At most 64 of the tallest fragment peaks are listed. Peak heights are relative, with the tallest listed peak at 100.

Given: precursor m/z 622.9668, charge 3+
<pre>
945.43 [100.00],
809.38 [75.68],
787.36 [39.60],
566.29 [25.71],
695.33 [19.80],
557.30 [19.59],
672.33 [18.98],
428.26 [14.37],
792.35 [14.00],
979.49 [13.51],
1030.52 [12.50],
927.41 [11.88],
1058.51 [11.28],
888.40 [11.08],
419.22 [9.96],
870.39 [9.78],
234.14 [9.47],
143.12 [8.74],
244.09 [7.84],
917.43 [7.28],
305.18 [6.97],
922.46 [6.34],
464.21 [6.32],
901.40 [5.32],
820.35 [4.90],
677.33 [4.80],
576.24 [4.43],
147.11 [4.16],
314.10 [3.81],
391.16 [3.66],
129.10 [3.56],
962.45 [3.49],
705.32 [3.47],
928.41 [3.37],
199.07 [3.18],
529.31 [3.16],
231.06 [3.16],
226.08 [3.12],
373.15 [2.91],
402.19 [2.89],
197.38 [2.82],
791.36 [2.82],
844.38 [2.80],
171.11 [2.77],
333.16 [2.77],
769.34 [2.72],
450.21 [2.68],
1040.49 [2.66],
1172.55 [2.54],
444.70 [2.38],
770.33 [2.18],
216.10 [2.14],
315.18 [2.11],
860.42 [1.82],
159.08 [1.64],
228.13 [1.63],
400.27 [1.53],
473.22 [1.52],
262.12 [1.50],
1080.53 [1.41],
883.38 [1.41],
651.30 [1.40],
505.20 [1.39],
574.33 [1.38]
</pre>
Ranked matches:
1. RTGLEDDTGINEFNASK, high
Theoretical neutral mass: 1865.8755 Da
Error: +1.6 ppm
Intensity explained: 92%
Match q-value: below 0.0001
Source protein: Uncharacterized protein (SMACR_09109, A0A8S8ZIB2)
Residues: 33-49
Protein's organism: Sordaria macrospora
Neutral mass: 1865.879 Da
Stretches of unproven order: R1-G3
Assigned peaks:
| m/z | ion |
|---|---|
| 147.11 | y1+ |
| 234.14 | y2+ |
| 305.18 | y3+ |
| 419.22 | y4+ |
| 566.29 | y5+ |
| 695.33 | y6+ |
| 809.38 | y7+ |
| 922.46 | y8+ |
| 979.49 | y9+ |
| 1080.53 | y10+ |
| 315.18 | b3+ |
| 428.26 | b4+ |
| 557.30 | b5+ |
| 672.33 | b6+ |
| 787.36 | b7+ |
| 888.40 | b8+ |
| 444.70 | b8++ |
| 945.43 | b9+ |
| 473.22 | b9++ |
| 1058.51 | b10+ |
| 1172.55 | b11+ |
| 651.30 | b12++ |
| 402.19 | y4-NH3+ |
| 677.33 | y6-H2O+ |
| 791.36 | y7-H2O+ |
| 792.35 | y7-NH3+ |
| 962.45 | y9-NH3+ |
| 770.33 | b7-NH3+ |
| 870.39 | b8-H2O+ |
| 927.41 | b9-H2O+ |
| 928.41 | b9-NH3+ |
| 464.21 | b9-H2O++ |
| 1040.49 | b10-H2O+ |
| 400.27 | a4+ |
| 529.31 | a5+ |
| 917.43 | a9+ |
| 1030.52 | a10+ |
| 143.12 | int. GL-CO |
| 159.08 | int. TG |
| 171.11 | int. GL |
| 216.10 | int. NE-CO |
| 226.08 | int. NE-H2O |
| 228.13 | int. IN |
| 231.06 | int. DD |
| 244.09 | int. NE |
| 262.12 | int. FN |
| 333.16 | int. FNA |
| 373.15 | int. NEF-H2O |
| 391.16 | int. NEF |

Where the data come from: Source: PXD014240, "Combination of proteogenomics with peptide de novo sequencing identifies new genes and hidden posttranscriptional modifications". Sample origin: Sordaria macrospora. Proteins were subjected to digestion with trypsin.